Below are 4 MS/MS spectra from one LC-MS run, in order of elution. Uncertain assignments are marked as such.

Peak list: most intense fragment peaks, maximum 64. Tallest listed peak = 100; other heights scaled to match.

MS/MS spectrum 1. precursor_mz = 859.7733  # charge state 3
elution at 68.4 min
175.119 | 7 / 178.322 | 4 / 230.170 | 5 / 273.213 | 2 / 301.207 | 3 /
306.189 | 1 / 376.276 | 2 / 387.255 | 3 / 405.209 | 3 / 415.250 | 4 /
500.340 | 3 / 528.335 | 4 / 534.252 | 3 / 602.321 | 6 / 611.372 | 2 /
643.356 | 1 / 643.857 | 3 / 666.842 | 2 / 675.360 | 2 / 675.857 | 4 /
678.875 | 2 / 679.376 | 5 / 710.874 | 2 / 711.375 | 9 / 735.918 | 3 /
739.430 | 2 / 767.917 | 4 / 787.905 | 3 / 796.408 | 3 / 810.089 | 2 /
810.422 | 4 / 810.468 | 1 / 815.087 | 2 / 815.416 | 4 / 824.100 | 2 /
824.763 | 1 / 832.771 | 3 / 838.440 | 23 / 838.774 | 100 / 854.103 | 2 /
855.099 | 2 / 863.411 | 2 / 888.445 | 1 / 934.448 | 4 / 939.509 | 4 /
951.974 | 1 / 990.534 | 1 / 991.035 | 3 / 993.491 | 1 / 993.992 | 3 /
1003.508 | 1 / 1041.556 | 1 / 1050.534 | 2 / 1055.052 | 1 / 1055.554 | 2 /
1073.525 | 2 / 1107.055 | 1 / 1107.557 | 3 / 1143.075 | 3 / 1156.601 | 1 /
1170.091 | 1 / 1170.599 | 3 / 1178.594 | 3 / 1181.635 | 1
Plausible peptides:
  (tmt)-ANLM(ox)QAEIEELRASLEQ(deam)TER (98%)
Formula: C104[13C]4H182N29[15N]O40S | Error: +1.0 ppm | Measured neutral mass: 2576.298 Da | Order taken from the database: Q5-E7, I8-E9, L11-R12, S14-E16, T18-E19
Annotated peaks:
175.119 | 7 <y1> / 178.322 | 4 <n/a> / 230.170 | 5 <cleaved tag> / 273.213 | 2 <a1> / 301.207 | 3 <b1> /
306.189 | 1 <n/a> / 376.276 | 2 <n/a> / 387.255 | 3 <a2> / 405.209 | 3 <y3> / 415.250 | 4 <b2> /
500.340 | 3 <a3> / 528.335 | 4 <b3> / 534.252 | 3 <y4> / 602.321 | 6 <y10^2+> / 611.372 | 2 <b4-CH4SO> /
643.356 | 1 <n/a> / 643.857 | 3 <n/a> / 666.842 | 2 <y11^2+> / 675.360 | 2 <n/a> / 675.857 | 4 <n/a> /
678.875 | 2 <n/a> / 679.376 | 5 <n/a> / 710.874 | 2 <n/a> / 711.375 | 9 <n/a> / 735.918 | 3 <n/a> /
739.430 | 2 <b5-CH4SO> / 767.917 | 4 <n/a> / 787.905 | 3 <y13^2+> / 796.408 | 3 <n/a> / 810.089 | 2 <n/a> /
810.422 | 4 <n/a> / 810.468 | 1 <b6-CH4SO> / 815.087 | 2 <n/a> / 815.416 | 4 <n/a> / 824.100 | 2 <n/a> /
824.763 | 1 <n/a> / 832.771 | 3 <n/a> / 838.440 | 23 <parent-CH4SO^3+> / 838.774 | 100 <n/a> / 854.103 | 2 <parent-NH3^3+> /
855.099 | 2 <n/a> / 863.411 | 2 <y7> / 888.445 | 1 <n/a> / 934.448 | 4 <y8> / 939.509 | 4 <b7-CH4SO> /
951.974 | 1 <y16^2+> / 990.534 | 1 <n/a> / 991.035 | 3 <n/a> / 993.491 | 1 <n/a> / 993.992 | 3 <n/a> /
1003.508 | 1 <b7> / 1041.556 | 1 <n/a> / 1050.534 | 2 <n/a> / 1055.052 | 1 <n/a> / 1055.554 | 2 <n/a> /
1073.525 | 2 <y9-NH3> / 1107.055 | 1 <n/a> / 1107.557 | 3 <n/a> / 1143.075 | 3 <n/a> / 1156.601 | 1 <n/a> /
1170.091 | 1 <n/a> / 1170.599 | 3 <n/a> / 1178.594 | 3 <n/a> / 1181.635 | 1 <b9-CH4SO>

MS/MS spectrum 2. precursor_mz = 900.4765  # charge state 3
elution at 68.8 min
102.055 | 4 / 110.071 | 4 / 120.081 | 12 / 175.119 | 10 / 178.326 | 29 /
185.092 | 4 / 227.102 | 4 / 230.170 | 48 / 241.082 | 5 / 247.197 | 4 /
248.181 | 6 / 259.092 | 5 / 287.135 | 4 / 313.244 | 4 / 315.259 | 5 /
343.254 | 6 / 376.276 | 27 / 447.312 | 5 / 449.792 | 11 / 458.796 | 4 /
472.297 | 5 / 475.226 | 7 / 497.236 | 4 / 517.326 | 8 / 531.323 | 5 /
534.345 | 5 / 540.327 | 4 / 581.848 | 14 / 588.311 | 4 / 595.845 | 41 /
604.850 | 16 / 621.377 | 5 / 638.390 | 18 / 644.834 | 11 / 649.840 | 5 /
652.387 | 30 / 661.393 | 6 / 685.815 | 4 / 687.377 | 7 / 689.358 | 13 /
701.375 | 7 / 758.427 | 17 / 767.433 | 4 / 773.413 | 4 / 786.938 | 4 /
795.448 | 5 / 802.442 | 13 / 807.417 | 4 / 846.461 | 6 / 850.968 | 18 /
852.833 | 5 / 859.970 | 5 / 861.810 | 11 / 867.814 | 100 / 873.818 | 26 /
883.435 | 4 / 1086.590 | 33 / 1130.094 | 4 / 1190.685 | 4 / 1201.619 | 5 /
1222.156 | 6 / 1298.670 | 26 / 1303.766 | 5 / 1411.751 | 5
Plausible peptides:
  (tmt)-LEK(tmt)S(ph)YELPDGQVITIGNER (99%)
Formula: C110[13C]8H194N27[15N]2O40P | Error: +3.4 ppm | Measured neutral mass: 2698.408 Da | Order taken from the database: K3-E6, G10-V12, G16-E18
Annotated peaks:
102.055 | 4 <imm. E> / 110.071 | 4 <n/a> / 120.081 | 12 <n/a> / 175.119 | 10 <y1> / 178.326 | 29 <n/a> /
185.092 | 4 <n/a> / 227.102 | 4 <n/a> / 230.170 | 48 <cleaved tag> / 241.082 | 5 <n/a> / 247.197 | 4 <n/a> /
248.181 | 6 <n/a> / 259.092 | 5 <n/a> / 287.135 | 4 <y2-NH3> / 313.244 | 4 <n/a> / 315.259 | 5 <a1> /
343.254 | 6 <b1> / 376.276 | 27 <n/a> / 447.312 | 5 <n/a> / 449.792 | 11 <b4-H3PO4^2+> / 458.796 | 4 <n/a> /
472.297 | 5 <b2> / 475.226 | 7 <y4> / 497.236 | 4 <internal-PDGQV> / 517.326 | 8 <n/a> / 531.323 | 5 <b5-H3PO4^2+> /
534.345 | 5 <n/a> / 540.327 | 4 <n/a> / 581.848 | 14 <n/a> / 588.311 | 4 <y5> / 595.845 | 41 <b6-H3PO4^2+> /
604.850 | 16 <n/a> / 621.377 | 5 <n/a> / 638.390 | 18 <n/a> / 644.834 | 11 <b6^2+> / 649.840 | 5 <y12^2+> /
652.387 | 30 <b7-H3PO4^2+> / 661.393 | 6 <n/a> / 685.815 | 4 <n/a> / 687.377 | 7 <n/a> / 689.358 | 13 <y6> /
701.375 | 7 <b7^2+> / 758.427 | 17 <b9-H3PO4^2+> / 767.433 | 4 <n/a> / 773.413 | 4 <n/a> / 786.938 | 4 <b10-H3PO4^2+> /
795.448 | 5 <n/a> / 802.442 | 13 <y7> / 807.417 | 4 <b9^2+> / 846.461 | 6 <n/a> / 850.968 | 18 <b11-H3PO4^2+> /
852.833 | 5 <n/a> / 859.970 | 5 <n/a> / 861.810 | 11 <n/a> / 867.814 | 100 <parent-H3PO4^3+> / 873.818 | 26 <n/a> /
883.435 | 4 <n/a> / 1086.590 | 33 <y10> / 1130.094 | 4 <y18-H3PO4^2+> / 1190.685 | 4 <b6-H3PO4> / 1201.619 | 5 <y11> /
1222.156 | 6 <n/a> / 1298.670 | 26 <y12> / 1303.766 | 5 <b7-H3PO4> / 1411.751 | 5 <y13>

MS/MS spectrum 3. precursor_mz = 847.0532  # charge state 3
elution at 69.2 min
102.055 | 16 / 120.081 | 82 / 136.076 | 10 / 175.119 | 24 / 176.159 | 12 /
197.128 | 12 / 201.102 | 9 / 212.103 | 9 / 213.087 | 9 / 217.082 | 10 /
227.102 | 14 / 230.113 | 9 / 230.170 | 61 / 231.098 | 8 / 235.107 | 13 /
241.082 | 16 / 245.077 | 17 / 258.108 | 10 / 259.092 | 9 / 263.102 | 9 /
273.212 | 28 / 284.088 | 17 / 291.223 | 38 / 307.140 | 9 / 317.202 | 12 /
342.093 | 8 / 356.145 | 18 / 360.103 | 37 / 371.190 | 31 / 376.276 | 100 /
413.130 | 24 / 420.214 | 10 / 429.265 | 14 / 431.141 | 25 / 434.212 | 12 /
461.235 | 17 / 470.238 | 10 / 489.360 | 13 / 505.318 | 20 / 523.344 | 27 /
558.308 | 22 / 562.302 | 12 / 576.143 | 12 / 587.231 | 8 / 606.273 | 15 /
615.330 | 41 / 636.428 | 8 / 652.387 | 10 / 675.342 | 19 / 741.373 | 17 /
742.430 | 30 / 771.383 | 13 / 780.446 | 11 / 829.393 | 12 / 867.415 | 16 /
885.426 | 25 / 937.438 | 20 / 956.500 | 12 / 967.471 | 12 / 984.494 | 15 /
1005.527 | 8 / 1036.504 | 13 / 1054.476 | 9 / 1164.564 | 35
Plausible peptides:
  (tmt)-RGT(ph)GGVDT(ph)AAVGAVFDISNADR picked at isotope +1 (45%)
Measured neutral mass: 2538.138 Da (M+1 peak)
Annotated peaks:
102.055 | 16 <n/a> / 120.081 | 82 <imm. F> / 136.076 | 10 <n/a> / 175.119 | 24 <y1> / 176.159 | 12 <n/a> /
197.128 | 12 <n/a> / 201.102 | 9 <n/a> / 212.103 | 9 <n/a> / 213.087 | 9 <n/a> / 217.082 | 10 <n/a> /
227.102 | 14 <n/a> / 230.113 | 9 <n/a> / 230.170 | 61 <cleaved tag> / 231.098 | 8 <n/a> / 235.107 | 13 <n/a> /
241.082 | 16 <n/a> / 245.077 | 17 <n/a> / 258.108 | 10 <n/a> / 259.092 | 9 <n/a> / 263.102 | 9 <n/a> /
273.212 | 28 <n/a> / 284.088 | 17 <n/a> / 291.223 | 38 <n/a> / 307.140 | 9 <n/a> / 317.202 | 12 <n/a> /
342.093 | 8 <n/a> / 356.145 | 18 <n/a> / 360.103 | 37 <n/a> / 371.190 | 31 <n/a> / 376.276 | 100 <n/a> /
413.130 | 24 <n/a> / 420.214 | 10 <n/a> / 429.265 | 14 <n/a> / 431.141 | 25 <n/a> / 434.212 | 12 <n/a> /
461.235 | 17 <n/a> / 470.238 | 10 <n/a> / 489.360 | 13 <n/a> / 505.318 | 20 <n/a> / 523.344 | 27 <n/a> /
558.308 | 22 <n/a> / 562.302 | 12 <n/a> / 576.143 | 12 <n/a> / 587.231 | 8 <n/a> / 606.273 | 15 <n/a> /
615.330 | 41 <n/a> / 636.428 | 8 <n/a> / 652.387 | 10 <n/a> / 675.342 | 19 <y6> / 741.373 | 17 <n/a> /
742.430 | 30 <n/a> / 771.383 | 13 <n/a> / 780.446 | 11 <n/a> / 829.393 | 12 <n/a> / 867.415 | 16 <n/a> /
885.426 | 25 <n/a> / 937.438 | 20 <y8> / 956.500 | 12 <n/a> / 967.471 | 12 <n/a> / 984.494 | 15 <n/a> /
1005.527 | 8 <n/a> / 1036.504 | 13 <y9> / 1054.476 | 9 <n/a> / 1164.564 | 35 <y11>

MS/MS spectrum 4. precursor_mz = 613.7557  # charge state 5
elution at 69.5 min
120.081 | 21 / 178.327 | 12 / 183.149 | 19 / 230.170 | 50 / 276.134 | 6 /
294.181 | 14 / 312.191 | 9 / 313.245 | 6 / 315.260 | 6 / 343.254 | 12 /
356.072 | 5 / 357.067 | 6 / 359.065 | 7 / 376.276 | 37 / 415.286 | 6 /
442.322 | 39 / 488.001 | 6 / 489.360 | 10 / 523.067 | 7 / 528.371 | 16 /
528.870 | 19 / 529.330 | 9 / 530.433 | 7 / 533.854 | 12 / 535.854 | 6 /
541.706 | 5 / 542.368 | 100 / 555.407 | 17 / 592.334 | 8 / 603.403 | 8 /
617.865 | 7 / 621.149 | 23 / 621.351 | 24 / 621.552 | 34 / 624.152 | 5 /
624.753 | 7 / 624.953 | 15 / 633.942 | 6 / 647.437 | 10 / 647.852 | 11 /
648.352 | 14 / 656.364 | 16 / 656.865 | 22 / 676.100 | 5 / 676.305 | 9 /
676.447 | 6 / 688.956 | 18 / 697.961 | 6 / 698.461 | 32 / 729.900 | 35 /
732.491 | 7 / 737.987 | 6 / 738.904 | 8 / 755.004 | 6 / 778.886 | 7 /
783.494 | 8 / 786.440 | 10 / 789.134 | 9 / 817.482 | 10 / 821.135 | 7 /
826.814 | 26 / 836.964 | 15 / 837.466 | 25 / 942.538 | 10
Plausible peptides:
  (tmt)-LVINGK(tmt)PITIFQERDPT(ph)NIK(tmt) picked at isotope +1 (98%)
Formula: C128[13C]12H235N31[15N]3O39P | Measured neutral mass: 3063.742 Da (M+1 peak) | Order taken from the database: N4-K6, P7-I8, F11-T17
Annotated peaks:
120.081 | 21 <imm. F> / 178.327 | 12 <n/a> / 183.149 | 19 <n/a> / 230.170 | 50 <cleaved tag> / 276.134 | 6 <internal-FQ> /
294.181 | 14 <internal-PIT-H2O> / 312.191 | 9 <internal-PIT> / 313.245 | 6 <n/a> / 315.260 | 6 <a1> / 343.254 | 12 <b1> /
356.072 | 5 <n/a> / 357.067 | 6 <n/a> / 359.065 | 7 <n/a> / 376.276 | 37 <y1> / 415.286 | 6 <internal-GK(tmt)> /
442.322 | 39 <b2> / 488.001 | 6 <n/a> / 489.360 | 10 <y2> / 523.067 | 7 <n/a> / 528.371 | 16 <n/a> /
528.870 | 19 <n/a> / 529.330 | 9 <internal-NGK(tmt)> / 530.433 | 7 <n/a> / 533.854 | 12 <b6-NH3^2+> / 535.854 | 6 <n/a> /
541.706 | 5 <n/a> / 542.368 | 100 <b6^2+> / 555.407 | 17 <b3> / 592.334 | 8 <y8-H3PO4^2+> / 603.403 | 8 <y3> /
617.865 | 7 <n/a> / 621.149 | 23 <n/a> / 621.351 | 24 <n/a> / 621.552 | 34 <n/a> / 624.152 | 5 <n/a> /
624.753 | 7 <n/a> / 624.953 | 15 <n/a> / 633.942 | 6 <n/a> / 647.437 | 10 <b8^2+> / 647.852 | 11 <n/a> /
648.352 | 14 <n/a> / 656.364 | 16 <y9-H3PO4^2+> / 656.865 | 22 <y9-H3PO4^2+ isotope> / 676.100 | 5 <n/a> / 676.305 | 9 <n/a> /
676.447 | 6 <n/a> / 688.956 | 18 <b9-H2O^2+> / 697.961 | 6 <b9^2+> / 698.461 | 32 <b9^2+ isotope> / 729.900 | 35 <y10-H3PO4^2+> /
732.491 | 7 <n/a> / 737.987 | 6 <n/a> / 738.904 | 8 <n/a> / 755.004 | 6 <n/a> / 778.886 | 7 <y10^2+> /
783.494 | 8 <y5-H3PO4> / 786.440 | 10 <y11-H3PO4^2+> / 789.134 | 9 <n/a> / 817.482 | 10 <n/a> / 821.135 | 7 <n/a> /
826.814 | 26 <n/a> / 836.964 | 15 <y12-H3PO4^2+> / 837.466 | 25 <y12-H3PO4^2+ isotope> / 942.538 | 10 <n/a>

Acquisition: The sample analysed here came from Mus musculus. The study asks how the natural compound Corylin delays aging in mice, using proteome, phosphoproteome and lysine acetylome profiling of quadriceps, kidney and liver from male and female mice. Young, aged, and aged Corylin-treated mice are compared, with samples multiplexed by TMT 10-plex labeling alongside a pooled reference channel. These runs are the phosphoproteome part. Sample conditions: strain: C57BL/6J; material: quadriceps muscle; extract: TiO2 phosphopeptide enrichment (acetyl-lysine flow-through); sex: male; mixed groups: young, aged, aged + Corylin, pooled reference. Proteolysis: trypsin. Recorded on Orbitrap Fusion Lumos.